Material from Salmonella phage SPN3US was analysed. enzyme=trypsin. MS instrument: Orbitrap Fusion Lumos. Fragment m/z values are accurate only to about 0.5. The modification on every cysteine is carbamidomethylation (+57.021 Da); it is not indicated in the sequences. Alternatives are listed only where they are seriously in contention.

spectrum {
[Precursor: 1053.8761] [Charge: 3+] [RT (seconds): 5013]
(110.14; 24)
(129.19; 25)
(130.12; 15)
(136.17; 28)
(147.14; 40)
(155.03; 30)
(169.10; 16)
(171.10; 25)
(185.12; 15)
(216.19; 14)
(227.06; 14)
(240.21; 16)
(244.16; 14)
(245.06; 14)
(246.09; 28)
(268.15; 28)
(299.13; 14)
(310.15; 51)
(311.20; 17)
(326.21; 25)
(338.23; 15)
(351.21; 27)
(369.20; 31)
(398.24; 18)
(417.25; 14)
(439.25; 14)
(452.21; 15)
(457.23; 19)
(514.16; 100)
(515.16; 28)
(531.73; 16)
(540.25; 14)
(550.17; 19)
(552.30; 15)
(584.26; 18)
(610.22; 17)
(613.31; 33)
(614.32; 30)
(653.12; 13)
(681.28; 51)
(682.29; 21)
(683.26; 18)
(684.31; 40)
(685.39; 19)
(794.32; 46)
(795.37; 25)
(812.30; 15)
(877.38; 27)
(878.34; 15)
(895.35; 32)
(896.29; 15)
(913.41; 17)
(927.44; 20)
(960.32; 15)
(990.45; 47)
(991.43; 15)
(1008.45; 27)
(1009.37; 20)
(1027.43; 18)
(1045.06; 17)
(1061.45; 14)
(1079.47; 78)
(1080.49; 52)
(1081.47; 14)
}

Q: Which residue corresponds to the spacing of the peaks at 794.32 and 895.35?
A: Delta = 101.03; match: threonine (T) (residue mass 101.05).

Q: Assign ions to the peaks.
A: [(147.14, "y1 +K"), (310.15, "y2 +Y"), (457.23, "y3 +F"), (514.16, "y4 +G"), (613.31, "y5 +V"), (684.31, "y6 +A"), (812.30, "y7 +Q"), (913.41, "y8 +T"), (1027.43, "y9 +N"), (245.06, "b2 +ML"), (610.22, "b5 +VEH"), (681.28, "b6 +A"), (794.32, "b7 +L"), (895.35, "b8 +T"), (1008.45, "b9 +L"), (1079.47, "b10 +A"), (540.25, "b10²⁺"), (227.06, "b2-H2O"), (326.21, "b3-H2O"), (877.38, "b8-H2O"), (990.45, "b9-H2O"), (110.14, "imm H"), (515.16, "y4 iso1"), (682.29, "b6 iso1"), (685.39, "y6 iso1"), (878.34, "b8-H2O iso1"), (896.29, "b8 iso1"), (991.43, "b9-H2O iso1"), (1009.37, "b9 iso1"), (1080.49, "b10 iso1")]

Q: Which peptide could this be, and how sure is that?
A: MLVEHALTLAPGLTTNVNEQNTQAVGFYK (secure)

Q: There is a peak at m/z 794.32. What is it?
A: The identity of the m/z 794.32 peak is b7: the first 7 residues (MLVEHAL), charge 1+.

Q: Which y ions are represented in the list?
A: y1, y2, y3, y4, y5, y6, y7, y8 and y9.

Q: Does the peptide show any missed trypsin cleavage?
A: None were missed.